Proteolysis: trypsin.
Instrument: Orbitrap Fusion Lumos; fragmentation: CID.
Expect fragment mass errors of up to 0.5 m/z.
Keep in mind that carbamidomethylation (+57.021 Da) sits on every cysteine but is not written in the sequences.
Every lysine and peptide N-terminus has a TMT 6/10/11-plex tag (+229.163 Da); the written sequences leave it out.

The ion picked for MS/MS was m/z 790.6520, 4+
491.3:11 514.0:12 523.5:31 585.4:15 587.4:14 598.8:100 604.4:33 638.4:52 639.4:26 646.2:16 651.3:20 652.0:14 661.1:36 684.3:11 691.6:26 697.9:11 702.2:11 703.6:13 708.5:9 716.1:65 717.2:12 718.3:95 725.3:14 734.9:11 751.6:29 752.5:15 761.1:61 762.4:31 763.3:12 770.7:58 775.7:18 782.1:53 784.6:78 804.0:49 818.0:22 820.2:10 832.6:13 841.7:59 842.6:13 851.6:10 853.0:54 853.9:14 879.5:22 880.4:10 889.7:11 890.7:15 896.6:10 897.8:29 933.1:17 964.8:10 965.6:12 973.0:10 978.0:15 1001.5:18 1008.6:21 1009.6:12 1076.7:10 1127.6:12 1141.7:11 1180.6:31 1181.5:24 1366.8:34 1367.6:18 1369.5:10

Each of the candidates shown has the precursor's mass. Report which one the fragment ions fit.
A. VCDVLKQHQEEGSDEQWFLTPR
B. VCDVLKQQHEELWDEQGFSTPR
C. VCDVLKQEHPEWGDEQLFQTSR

(C)

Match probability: 0.99
What each peak is: 491.3: y(4); 598.8: b(11)(3+); 604.4: b(3); 638.4: y(5); 639.4: y(5) iso1; 661.1: b(12)(3+); 703.6: b(4); 716.1: b(8)(2+); 718.3: b(14)(3+); 751.6: y(6); 752.5: y(6) iso1; 761.1: b(15)(3+); 782.1: y(17)(3+); 784.6: b(9)(2+); 804.0: b(16)(3+); 841.7: b(17)(3+); 853.0: y(19)(3+); 879.5: y(7); 880.4: y(7) iso1; 890.7: b(18)(3+); 897.8: b(11)(2+); 1008.6: y(8); 1009.6: y(8) iso1; 1076.7: b(14)(2+); 1180.6: y(10); 1181.5: y(10) iso1; 1366.8: y(11); 1367.6: y(11) iso1